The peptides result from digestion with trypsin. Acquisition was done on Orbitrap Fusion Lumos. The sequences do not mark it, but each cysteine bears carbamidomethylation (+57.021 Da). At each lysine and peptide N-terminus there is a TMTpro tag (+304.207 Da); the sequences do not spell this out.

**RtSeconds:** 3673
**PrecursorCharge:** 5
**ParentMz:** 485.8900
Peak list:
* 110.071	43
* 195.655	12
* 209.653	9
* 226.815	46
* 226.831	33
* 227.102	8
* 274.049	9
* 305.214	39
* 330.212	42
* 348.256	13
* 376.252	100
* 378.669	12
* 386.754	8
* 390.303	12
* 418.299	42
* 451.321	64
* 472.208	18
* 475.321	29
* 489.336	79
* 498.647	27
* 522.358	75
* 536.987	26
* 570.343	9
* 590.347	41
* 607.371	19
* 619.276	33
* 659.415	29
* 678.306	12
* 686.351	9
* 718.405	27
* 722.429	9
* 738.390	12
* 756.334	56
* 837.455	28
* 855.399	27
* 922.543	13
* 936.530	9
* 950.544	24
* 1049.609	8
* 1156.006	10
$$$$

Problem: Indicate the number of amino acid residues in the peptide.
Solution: Residues: 17.

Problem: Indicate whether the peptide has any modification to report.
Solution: Modifications to report: none.

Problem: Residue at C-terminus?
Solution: Lysine, i.e. K.

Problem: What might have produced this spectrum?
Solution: LGDQVDGQRPLAVIHAK
Assignment confidence: very high, 99%

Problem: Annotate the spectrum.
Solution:
immonium H	110.071
whole tag	305.214
y3(2+)	330.212
y4(2+)	386.754
a1	390.303
b1	418.299
y1	451.321
b2	475.321
y11(3+)	498.647
y2	522.358
y12(3+)	536.987
b3	590.347
y3	659.415
b4	718.405